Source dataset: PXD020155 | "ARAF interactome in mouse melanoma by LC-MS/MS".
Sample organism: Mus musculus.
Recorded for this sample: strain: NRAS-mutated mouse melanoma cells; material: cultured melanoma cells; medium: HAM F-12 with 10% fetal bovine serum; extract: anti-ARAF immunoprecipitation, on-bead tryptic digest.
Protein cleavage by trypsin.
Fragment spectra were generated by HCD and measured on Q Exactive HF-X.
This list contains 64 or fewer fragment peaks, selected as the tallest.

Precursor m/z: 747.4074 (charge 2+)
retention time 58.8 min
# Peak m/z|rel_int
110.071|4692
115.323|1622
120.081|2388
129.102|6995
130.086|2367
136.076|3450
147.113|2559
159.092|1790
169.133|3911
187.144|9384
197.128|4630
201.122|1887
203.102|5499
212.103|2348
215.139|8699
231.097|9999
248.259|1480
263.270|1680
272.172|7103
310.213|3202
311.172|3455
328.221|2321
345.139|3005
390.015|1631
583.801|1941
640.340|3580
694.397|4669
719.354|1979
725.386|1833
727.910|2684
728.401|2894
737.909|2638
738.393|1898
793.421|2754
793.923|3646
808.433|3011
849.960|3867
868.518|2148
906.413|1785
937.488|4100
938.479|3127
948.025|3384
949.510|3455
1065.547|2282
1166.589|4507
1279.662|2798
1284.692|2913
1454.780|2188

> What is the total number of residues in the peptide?
12 residues.

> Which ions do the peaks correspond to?
147.113 [y1], 694.397 [y5], 808.433 [y6], 937.488 [y7], 1065.547 [y8], 1166.589 [y9], 583.801 [y9 2+], 1279.662 [y10], 640.340 [y10 2+], 215.139 [b2], 328.221 [b3], 129.102 [y1-H2O], 130.086 [y1-NH3], 197.128 [b2-H2O], 310.213 [b3-H2O], 187.144 [a2], 738.393 [precursor-H2O 2+], 120.081 [Imm-F]

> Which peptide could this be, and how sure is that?
  TLLTQENPFFRK - near certain, 99%

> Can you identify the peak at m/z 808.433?
m/z: 808.433 | Ion: y6 | Description: the last 6 residues (NPFFRK), charge 1+

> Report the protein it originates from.
RNA cytosine C(5)-methyltransferase NSUN2 (Nsun2, Q1HFZ0), residues 628 to 639.

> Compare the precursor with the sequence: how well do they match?
Referenced to the computed m/z of 747.4092, the error is -2.4 ppm.